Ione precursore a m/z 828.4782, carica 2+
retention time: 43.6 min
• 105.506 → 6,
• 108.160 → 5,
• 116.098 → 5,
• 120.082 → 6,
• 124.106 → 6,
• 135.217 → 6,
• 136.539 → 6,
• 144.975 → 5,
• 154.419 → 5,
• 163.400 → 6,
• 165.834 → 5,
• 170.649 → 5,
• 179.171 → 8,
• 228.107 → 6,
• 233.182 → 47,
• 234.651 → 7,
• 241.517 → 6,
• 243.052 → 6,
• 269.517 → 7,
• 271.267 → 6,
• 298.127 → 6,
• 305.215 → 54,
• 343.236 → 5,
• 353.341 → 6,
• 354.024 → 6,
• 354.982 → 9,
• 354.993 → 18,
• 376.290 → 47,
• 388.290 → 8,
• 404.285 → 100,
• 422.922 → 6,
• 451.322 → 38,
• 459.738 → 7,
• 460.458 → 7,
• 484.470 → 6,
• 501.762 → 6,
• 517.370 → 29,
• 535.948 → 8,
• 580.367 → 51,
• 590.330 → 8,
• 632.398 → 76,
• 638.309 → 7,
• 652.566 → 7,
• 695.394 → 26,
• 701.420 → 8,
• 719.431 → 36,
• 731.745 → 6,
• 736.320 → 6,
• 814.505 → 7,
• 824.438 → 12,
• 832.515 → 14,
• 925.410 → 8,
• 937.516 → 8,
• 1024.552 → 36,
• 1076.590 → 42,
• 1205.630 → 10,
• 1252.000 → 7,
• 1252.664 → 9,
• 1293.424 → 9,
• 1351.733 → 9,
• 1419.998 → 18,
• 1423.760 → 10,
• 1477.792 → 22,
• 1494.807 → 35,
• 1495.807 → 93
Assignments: {"whole tag": 305.215, "a1": 376.290, "b1": 404.285, "y1": 451.322, "b2": 517.370, "y2": 580.367, "b3": 632.398, "y3": 695.394, "b4-18": 701.420, "b4": 719.431, "b5-18": 814.505, "y4": 824.438, "b5": 832.515, "y5": 937.516, "y6": 1024.552, "b7": 1076.590, "b8": 1205.630, "y8": 1252.664}
Proposed peptide: [TMTpro]-VIDSLEDEK[TMTpro]
ID confidence: 0.99
Modifications: a TMTpro tag on the N-terminus and a TMTpro tag on K9; Monoisotopic mass: 1654.9275 Da; Bond coverage: 8 of 8; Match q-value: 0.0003; From protein: Synemin (Synm, Q70IV5); Location: 272-280; Precursor neutral mass: 1654.942 Da; Residues whose order the peaks leave open: none

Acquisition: The sample under study is from Mus musculus. Sample conditions: run type: fraction series; material: white adipose tissue; fraction: basic pH reverse phase fraction 19. The proteins were cleaved with trypsin. Instrument: Q Exactive HF; fragmentation: HCD.